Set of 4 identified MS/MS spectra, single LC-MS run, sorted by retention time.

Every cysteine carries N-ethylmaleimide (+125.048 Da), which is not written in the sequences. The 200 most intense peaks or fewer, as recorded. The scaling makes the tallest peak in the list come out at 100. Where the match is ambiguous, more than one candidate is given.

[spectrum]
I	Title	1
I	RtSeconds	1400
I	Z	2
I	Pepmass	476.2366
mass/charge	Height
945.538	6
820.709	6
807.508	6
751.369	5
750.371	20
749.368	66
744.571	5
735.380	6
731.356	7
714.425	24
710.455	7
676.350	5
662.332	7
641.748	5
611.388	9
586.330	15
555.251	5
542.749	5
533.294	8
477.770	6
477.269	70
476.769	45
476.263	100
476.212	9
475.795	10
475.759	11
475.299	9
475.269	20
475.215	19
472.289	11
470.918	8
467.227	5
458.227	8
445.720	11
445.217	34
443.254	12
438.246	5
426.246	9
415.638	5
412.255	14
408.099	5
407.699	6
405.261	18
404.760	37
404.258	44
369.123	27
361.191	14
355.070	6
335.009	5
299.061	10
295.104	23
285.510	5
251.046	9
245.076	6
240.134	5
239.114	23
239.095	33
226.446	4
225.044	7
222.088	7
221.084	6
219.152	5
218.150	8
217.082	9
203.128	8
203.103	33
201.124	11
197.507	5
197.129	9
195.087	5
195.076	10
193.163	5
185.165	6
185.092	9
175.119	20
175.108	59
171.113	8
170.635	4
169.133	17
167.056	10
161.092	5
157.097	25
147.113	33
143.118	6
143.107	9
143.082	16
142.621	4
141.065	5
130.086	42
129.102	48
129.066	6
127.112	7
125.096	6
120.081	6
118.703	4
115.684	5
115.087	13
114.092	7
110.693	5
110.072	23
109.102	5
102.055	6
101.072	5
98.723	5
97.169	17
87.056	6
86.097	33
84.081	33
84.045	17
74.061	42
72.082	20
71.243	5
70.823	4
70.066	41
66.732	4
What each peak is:
74.061 a1
84.045 imm. E-H2O
84.081 imm. K-NH3
86.097 imm. L/I
102.055 imm. E
129.102 y1-H2O
130.086 y1-NH3
147.113 y1
175.108 a2
185.092 b2-H2O
201.124 y2-NH3
203.103 b2
218.150 y2
467.227 precursor-H2O²⁺
533.294 y5
662.332 y6
731.356 y7-H2O
749.368 y7
750.371 y7+i
751.369 y7+2i
ID: TTSEDSLAK
Conf.: 99%
Bond coverage: 5 of 8
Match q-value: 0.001
Measured neutral mass: 950.459 Da
Probable co-eluting peptide: AAPVKAPPAK (2+, m/z 475.29): b2 143.082, b3 240.134, y4 412.255, y6 611.388, y7 710.455, y8 807.508

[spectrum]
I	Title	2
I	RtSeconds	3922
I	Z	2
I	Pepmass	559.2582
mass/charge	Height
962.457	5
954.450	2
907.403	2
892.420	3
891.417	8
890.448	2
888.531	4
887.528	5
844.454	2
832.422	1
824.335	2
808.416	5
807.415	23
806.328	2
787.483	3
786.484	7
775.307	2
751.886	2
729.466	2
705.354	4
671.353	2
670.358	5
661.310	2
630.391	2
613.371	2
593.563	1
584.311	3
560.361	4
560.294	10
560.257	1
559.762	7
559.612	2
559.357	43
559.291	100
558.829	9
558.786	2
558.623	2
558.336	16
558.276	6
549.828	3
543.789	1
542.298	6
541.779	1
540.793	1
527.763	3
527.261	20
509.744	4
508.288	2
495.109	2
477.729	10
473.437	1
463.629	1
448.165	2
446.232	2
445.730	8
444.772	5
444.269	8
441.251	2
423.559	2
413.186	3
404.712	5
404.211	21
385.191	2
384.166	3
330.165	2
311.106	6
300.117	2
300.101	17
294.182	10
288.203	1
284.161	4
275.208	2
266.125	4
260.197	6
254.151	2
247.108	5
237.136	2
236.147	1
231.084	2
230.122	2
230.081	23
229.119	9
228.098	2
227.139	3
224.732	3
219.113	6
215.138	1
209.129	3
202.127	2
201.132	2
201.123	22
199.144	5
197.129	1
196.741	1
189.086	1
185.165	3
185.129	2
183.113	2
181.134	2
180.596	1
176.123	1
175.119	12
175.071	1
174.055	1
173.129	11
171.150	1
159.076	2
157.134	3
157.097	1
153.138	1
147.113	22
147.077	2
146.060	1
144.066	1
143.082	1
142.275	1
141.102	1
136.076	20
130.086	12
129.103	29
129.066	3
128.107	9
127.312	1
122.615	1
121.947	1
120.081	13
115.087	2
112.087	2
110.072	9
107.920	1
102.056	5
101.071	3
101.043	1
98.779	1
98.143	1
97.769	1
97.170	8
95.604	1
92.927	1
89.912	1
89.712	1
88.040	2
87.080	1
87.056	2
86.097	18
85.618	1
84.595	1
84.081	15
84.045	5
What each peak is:
84.045 imm. Q-NH3
84.081 imm. K-NH3
101.071 imm. Q
110.072 imm. H
120.081 imm. F
129.103 y1-H2O
130.086 y1-NH3
136.076 imm. Y
147.113 y1
247.108 b2-CH4SO
294.182 y2
311.106 b2
384.166 b3-CH4SO
404.211 y6²⁺
404.712 y6²⁺+i
441.251 y3
445.730 y7-CH4SO²⁺
446.232 y7-CH4SO²⁺+i
448.165 b3
477.729 y7²⁺
527.261 precursor-CH4SO²⁺
527.763 precursor-CH4SO²⁺+i
542.298 y4
670.358 y5
806.328 b6-H2O
807.415 y6
808.416 y6+i
824.335 b6
890.448 y7-CH4SO
954.450 y7
ID: YM[+15.9949]HQTFFK
Conf.: 99%
Bond coverage: 7 of 7
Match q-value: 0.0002
Measured neutral mass: 1116.502 Da

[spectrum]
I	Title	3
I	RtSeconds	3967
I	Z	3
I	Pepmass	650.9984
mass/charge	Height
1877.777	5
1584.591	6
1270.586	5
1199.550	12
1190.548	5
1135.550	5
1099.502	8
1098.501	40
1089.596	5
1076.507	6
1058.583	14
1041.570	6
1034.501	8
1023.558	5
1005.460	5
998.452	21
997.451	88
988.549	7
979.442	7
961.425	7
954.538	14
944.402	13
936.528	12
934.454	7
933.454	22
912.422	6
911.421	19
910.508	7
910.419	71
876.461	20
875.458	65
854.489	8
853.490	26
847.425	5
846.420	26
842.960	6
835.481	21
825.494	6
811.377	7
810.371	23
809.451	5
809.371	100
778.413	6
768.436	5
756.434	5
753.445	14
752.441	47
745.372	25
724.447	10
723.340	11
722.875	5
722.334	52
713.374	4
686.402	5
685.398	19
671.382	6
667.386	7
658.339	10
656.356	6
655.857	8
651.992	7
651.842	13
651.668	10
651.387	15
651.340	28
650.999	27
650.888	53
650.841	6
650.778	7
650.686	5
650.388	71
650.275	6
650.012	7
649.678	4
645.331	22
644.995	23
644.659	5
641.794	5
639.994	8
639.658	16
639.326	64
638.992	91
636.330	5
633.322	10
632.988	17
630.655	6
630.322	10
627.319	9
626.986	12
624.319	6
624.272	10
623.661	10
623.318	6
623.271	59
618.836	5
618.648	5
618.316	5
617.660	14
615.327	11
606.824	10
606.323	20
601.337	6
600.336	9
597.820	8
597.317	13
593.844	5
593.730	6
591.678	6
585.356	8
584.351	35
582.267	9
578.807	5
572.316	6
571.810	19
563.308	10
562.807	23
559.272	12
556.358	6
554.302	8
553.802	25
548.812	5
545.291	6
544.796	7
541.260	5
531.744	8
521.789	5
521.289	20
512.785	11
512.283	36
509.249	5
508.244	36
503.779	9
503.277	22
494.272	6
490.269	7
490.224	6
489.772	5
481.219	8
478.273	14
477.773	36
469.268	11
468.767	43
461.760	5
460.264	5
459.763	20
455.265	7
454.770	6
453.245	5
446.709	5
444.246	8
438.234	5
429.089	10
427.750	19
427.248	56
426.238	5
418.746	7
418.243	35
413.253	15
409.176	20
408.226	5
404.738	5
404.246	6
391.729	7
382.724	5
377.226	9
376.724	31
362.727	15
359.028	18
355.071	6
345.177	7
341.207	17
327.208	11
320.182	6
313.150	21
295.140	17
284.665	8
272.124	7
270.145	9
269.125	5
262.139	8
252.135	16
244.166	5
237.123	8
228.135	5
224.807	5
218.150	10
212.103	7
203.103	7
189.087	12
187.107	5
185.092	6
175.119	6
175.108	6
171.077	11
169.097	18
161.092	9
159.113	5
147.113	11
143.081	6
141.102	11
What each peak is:
141.102 internal PA-CO
147.113 y1
159.113 internal SV-CO
161.092 internal TS-CO
169.097 internal PA
171.077 internal TS-H2O
175.108 internal TT-CO
185.092 internal TT-H2O
187.107 internal SV
189.087 internal TS
203.103 internal TT
252.135 internal PAT-H2O
262.139 y2
270.145 internal PAT
341.207 b6²⁺
345.177 y3-CH4SO
376.724 b7²⁺
377.226 b7²⁺+i
409.176 y3
418.243 b8-H2O²⁺
418.746 b8-H2O²⁺+i
427.248 b8²⁺
427.750 b8²⁺+i
444.246 y4-CH4SO
446.709 y8-H2O²⁺
468.767 b9-H2O²⁺
469.268 b9-H2O²⁺+i
477.773 b9²⁺
478.273 b9²⁺+i
508.244 y4
509.249 y4+i
512.283 b10-H2O²⁺
512.785 b10-H2O²⁺+i
521.289 b10²⁺
521.789 b10²⁺+i
556.358 a5
559.272 y5-CH4SO
562.807 b11-H2O²⁺
563.308 b11-H2O²⁺+i
571.810 b11²⁺
572.316 b11²⁺+i
584.351 b5
585.356 b5+i
606.323 b12-H2O²⁺
606.824 b12-H2O²⁺+i
615.327 b12²⁺
623.271 y5
624.272 y5+i
644.995 precursor-H2O³⁺
645.331 precursor-H2O³⁺+i
650.999 precursor³⁺
655.857 b13-H2O²⁺
656.356 b13-H2O²⁺+i
658.339 y6-CH4SO
713.374 b14-H2O²⁺
722.334 y6
723.340 y6+i
724.447 a7
745.372 y7-CH4SO
752.441 b7
753.445 b7+i
809.371 y7
810.371 y7+i
811.377 y7+2i
825.494 a8
835.481 b8-H2O
846.420 y8-CH4SO
847.425 y8-CH4SO+i
853.490 b8
854.489 b8+i
910.419 y8
911.421 y8+i
912.422 y8+2i
933.454 y9-CH4SO
934.454 y9-CH4SO+i
936.528 b9-H2O
954.538 b9
979.442 y9-H2O
997.451 y9
998.452 y9+i
1023.558 b10-H2O
1034.501 y10-CH4SO
1041.570 b10
1098.501 y10
1099.502 y10+i
1135.550 y11-CH4SO
1199.550 y11
1270.586 y12
ID: KRGELPATTSTSVDVM[+15.9949]DK
Conf.: 99%
Bond coverage: 13 of 17
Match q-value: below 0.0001
Measured neutral mass: 1949.973 Da

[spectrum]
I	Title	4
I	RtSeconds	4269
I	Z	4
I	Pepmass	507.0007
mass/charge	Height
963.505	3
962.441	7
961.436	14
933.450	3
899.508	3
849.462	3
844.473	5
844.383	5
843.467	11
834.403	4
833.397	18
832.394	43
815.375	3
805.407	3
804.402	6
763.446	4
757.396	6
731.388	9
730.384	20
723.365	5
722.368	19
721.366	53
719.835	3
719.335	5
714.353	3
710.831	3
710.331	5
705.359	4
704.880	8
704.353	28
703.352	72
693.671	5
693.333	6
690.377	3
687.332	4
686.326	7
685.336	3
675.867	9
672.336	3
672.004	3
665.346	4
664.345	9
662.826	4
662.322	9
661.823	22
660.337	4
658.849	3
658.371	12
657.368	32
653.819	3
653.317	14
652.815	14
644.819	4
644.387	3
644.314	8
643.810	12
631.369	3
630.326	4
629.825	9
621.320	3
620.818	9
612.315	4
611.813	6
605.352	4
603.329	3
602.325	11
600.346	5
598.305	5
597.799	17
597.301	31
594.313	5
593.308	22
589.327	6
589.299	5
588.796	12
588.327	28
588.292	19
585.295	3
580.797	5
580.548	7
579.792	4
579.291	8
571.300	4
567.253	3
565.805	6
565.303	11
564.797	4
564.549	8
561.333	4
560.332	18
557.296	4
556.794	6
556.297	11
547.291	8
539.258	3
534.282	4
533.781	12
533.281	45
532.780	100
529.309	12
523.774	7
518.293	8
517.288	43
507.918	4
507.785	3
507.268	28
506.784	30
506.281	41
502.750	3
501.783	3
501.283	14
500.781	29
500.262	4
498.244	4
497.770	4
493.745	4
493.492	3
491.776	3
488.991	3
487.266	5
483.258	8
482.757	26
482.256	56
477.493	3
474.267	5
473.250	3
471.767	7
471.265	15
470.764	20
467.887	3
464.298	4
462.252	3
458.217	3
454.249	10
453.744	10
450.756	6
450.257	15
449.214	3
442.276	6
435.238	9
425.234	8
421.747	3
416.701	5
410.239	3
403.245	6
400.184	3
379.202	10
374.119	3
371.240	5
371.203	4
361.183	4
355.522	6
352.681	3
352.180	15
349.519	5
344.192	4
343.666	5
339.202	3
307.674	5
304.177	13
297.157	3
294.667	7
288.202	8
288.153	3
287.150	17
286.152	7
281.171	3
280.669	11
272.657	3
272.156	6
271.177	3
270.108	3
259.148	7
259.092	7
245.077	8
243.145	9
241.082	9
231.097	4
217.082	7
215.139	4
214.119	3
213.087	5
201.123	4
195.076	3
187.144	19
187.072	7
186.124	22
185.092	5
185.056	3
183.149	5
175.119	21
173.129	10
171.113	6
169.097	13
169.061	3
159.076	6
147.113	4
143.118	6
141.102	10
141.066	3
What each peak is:
141.066 internal TG-H2O
159.076 internal TG
175.119 y1
186.124 internal GK
187.072 internal AD
213.087 internal ET-H2O
214.119 internal VN
217.082 internal DE-CO
231.097 internal ET
241.082 internal EE-H2O
243.145 internal GGK
245.077 internal DE
259.092 internal EE
259.148 b4²⁺
271.177 y2-NH3
286.152 b5-NH3²⁺
287.150 b2-NH3
288.153 b2-NH3+i
288.202 y2
294.667 b5²⁺
297.157 y5²⁺
304.177 b2
343.666 b6-NH3²⁺
344.192 internal TGGK
352.180 b6²⁺
352.681 b6²⁺+i
355.522 y11³⁺
361.183 y7²⁺
371.240 y3-CH4SO
374.119 internal DEE
400.184 internal VNAD
403.245 b3
416.701 b7²⁺
421.747 y9-CH4SO²⁺
425.234 y8²⁺
435.238 y3
442.276 y4-CH4SO
450.257 y10-CH4SO²⁺
450.756 y10-CH4SO²⁺+i
453.744 y9²⁺
454.249 y9²⁺+i
473.250 y10-H2O²⁺
482.256 y10²⁺
482.757 y10²⁺+i
483.258 y10²⁺+2i
500.262 b4-NH3
500.781 y11-CH4SO²⁺
501.283 y11-CH4SO²⁺+i
501.783 y11-CH4SO²⁺+2i
502.750 precursor-NH3⁴⁺
517.288 b4
518.293 b4+i
523.774 y11-H2O²⁺
529.309 y5-CH4SO
532.780 y11²⁺
533.281 y11²⁺+i
533.781 y11²⁺+2i
534.282 y11²⁺+3i
560.332 a5
561.333 a5+i
565.303 y12-CH4SO²⁺
565.805 y12-CH4SO²⁺+i
571.300 b5-NH3
588.292 y12-H2O²⁺
588.327 b5
588.796 y12-H2O²⁺+i
589.299 y12-H2O²⁺+2i
589.327 b5+i
593.308 y5
594.313 y5+i
597.301 y12²⁺
597.799 y12²⁺+i
598.305 y12²⁺+2i
600.346 y6-CH4SO
629.825 y13-CH4SO²⁺
630.326 y13-CH4SO²⁺+i
643.810 b12-H2O²⁺
644.314 b12-H2O²⁺+i
644.819 b12-H2O²⁺+2i
652.815 b12²⁺
653.317 b12²⁺+i
653.819 b12²⁺+2i
657.368 y7-CH4SO
658.371 y7-CH4SO+i
661.823 y13²⁺
662.322 y13²⁺+i
662.826 y13²⁺+2i
664.345 y6
665.346 y6+i
685.336 b6-H2O
686.326 b6-NH3
687.332 y14-CH4SO²⁺
703.352 b6
704.353 b6+i
705.359 b6+2i
710.331 y14-H2O²⁺
710.831 y14-H2O²⁺+i
719.335 y14²⁺
719.835 y14²⁺+i
721.366 y7
722.368 y7+i
723.365 y7+2i
804.402 a7
805.407 a7+i
815.375 b7-NH3
832.394 b7
833.397 b7+i
834.403 b7+2i
849.462 y8
899.508 y10-CH4SO
961.436 b8
962.441 b8+i
963.505 y10
ID: FRVNADEETGGKGASAM[+15.9949]IR
Conf.: 99%
Bond coverage: 16 of 18
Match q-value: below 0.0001
Measured neutral mass: 2023.974 Da

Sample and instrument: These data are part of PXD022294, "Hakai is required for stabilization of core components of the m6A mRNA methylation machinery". Sample: Drosophila melanogaster. Cleavage enzyme: trypsin. Peptides were fragmented with HCD and the spectra were recorded on Q Exactive Plus.